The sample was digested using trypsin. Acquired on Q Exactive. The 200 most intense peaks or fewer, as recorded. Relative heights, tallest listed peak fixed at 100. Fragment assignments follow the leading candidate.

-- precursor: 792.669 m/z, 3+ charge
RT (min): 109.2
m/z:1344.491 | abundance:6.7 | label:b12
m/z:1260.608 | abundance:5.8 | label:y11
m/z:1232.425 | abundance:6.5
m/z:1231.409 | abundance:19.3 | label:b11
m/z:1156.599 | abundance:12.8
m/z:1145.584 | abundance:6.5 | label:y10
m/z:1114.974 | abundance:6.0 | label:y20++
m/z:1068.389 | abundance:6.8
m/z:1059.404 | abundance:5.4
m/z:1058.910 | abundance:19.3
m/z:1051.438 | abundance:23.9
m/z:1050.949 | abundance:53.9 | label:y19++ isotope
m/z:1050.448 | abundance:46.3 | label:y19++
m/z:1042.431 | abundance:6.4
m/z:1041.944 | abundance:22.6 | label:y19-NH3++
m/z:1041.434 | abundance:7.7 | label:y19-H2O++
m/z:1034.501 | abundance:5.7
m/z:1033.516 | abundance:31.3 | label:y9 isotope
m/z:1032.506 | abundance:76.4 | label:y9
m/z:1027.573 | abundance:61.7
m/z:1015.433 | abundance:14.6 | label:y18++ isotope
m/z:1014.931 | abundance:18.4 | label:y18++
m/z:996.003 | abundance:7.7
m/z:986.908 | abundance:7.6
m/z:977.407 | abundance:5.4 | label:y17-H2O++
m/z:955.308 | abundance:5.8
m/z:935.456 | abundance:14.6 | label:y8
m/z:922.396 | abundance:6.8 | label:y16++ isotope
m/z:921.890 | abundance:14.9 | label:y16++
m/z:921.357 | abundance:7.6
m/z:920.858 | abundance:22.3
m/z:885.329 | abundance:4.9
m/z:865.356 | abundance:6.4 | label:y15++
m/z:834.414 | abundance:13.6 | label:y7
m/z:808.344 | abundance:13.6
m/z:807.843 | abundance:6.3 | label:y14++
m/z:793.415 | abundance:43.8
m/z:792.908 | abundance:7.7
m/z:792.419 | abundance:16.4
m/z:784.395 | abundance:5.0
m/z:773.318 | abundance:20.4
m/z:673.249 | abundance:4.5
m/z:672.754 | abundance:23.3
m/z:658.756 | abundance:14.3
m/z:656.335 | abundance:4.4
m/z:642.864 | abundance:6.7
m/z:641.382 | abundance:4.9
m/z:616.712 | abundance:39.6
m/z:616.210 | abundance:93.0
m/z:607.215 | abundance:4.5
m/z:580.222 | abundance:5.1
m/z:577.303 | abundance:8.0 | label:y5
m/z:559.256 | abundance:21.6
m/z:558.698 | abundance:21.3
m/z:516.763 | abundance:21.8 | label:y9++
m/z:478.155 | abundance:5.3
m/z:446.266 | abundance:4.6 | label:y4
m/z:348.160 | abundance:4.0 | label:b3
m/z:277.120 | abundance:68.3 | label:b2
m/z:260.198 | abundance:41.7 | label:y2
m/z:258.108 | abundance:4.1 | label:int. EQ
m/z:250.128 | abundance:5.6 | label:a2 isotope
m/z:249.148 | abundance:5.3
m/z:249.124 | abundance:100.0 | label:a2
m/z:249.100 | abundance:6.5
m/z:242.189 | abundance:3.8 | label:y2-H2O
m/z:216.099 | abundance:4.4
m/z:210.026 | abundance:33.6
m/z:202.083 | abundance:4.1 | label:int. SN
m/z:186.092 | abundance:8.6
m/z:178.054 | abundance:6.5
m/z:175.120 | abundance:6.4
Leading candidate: FEAGELDSNDDIPTEQMADLK with a potassium ion in place of a proton (+37.956 Da) (unlocalised)
P(correct): 0.90
Next best: none close
Neutral mass: 2374.985 Da